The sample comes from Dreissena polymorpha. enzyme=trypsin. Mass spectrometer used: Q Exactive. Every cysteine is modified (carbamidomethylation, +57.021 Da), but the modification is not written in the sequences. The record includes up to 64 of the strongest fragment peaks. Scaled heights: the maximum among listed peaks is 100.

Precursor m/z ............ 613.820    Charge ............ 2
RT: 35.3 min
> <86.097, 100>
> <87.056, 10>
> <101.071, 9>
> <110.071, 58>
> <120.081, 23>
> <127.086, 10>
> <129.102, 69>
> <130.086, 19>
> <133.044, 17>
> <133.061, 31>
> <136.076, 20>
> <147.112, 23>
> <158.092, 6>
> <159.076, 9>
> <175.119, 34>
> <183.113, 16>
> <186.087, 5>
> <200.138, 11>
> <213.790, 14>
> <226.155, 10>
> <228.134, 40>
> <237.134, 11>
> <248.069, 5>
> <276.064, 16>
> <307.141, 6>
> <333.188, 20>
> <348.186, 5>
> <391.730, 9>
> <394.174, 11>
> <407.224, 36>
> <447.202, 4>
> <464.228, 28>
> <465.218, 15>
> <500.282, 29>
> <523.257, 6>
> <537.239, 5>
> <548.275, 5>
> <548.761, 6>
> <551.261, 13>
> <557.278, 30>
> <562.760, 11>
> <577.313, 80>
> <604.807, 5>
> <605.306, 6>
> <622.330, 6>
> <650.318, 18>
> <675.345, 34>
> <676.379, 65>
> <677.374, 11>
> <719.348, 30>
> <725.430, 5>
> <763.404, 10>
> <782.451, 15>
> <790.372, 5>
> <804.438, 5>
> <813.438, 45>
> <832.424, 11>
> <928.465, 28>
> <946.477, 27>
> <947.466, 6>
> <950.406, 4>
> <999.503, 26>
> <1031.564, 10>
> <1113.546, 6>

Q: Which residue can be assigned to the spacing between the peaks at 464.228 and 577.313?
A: The observed gap, 113.085, agrees with the residue mass of leucine or isoleucine (L/I), 113.084.

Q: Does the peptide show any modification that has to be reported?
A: No reportable modification.

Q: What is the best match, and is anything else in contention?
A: LNADHVIMGTR
Confidence: near certain
Runners-up: none

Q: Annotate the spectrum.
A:
ion	m/z
imm(L/I)	86.10
imm(N)	87.06
imm(H)	110.07
y1-NH3	158.09
int GT	159.08
y1	175.12
int NA	186.09
a2	200.14
b2	228.13
int HV	237.13
y3	333.19
y7^2	407.22
y4-NH3	447.20
y4	464.23
y10-H2O^2	548.28
y10-NH3^2	548.76
b5	551.26
y10^2	557.28
y5	577.31
p-H2O^2	604.81
p-NH3^2	605.31
y6	676.38
b7	763.40
y7	813.44
y8	928.47
y9	999.50
y10	1113.55

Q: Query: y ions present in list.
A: y1, y3, y4, y5, y6, y7, y8, y9 and y10.

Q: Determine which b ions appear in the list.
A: b2, b5 and b7.

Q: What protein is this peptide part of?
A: UspA domain-containing protein (DPMN_121496, A0A9D4GTN8), residues 63 to 73.

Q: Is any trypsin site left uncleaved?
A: The peptide contains none.